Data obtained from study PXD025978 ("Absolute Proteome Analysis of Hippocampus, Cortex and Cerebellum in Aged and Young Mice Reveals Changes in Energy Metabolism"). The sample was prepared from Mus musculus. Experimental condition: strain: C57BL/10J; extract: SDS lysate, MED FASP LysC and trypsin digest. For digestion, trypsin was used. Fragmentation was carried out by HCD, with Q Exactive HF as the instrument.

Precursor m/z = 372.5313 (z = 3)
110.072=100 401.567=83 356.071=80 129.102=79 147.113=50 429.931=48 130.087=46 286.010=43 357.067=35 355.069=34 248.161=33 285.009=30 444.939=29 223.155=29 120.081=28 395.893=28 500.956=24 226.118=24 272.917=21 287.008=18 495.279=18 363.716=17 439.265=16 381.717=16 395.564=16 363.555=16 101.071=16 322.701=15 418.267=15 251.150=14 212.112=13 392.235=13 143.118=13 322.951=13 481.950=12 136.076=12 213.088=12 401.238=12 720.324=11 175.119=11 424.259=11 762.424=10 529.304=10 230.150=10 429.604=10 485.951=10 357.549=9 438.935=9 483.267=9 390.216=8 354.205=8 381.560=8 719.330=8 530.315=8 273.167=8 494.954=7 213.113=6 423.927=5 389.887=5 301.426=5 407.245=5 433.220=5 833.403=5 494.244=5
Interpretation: HICPFRTNK (0.90)
Modified residues: none; Elemental formula: C49H78N16O12S; Calculated mass: 1114.5706 Da; Mass error: +1.3 ppm; Share of listed intensity explained: 28%; Backbone bonds with an ion: 3 of 8; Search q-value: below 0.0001; Protein match: Carboxypeptidase M (Cpm, Q80V42); Residues: 339-347; Organism: Mus musculus; Observed mass: 1114.572 Da; Order taken from the database: H1-I2, P4-N8
Interpreted peaks:
* 110.072 = imm. H
* 120.081 = imm. F
* 129.102 = y1-H2O+
* 130.087 = y1-NH3+
* 147.113 = y1+
* 223.155 = a2+
* 251.150 = b2+
* 381.717 = y6++
* 433.220 = y7++
* 762.424 = y6+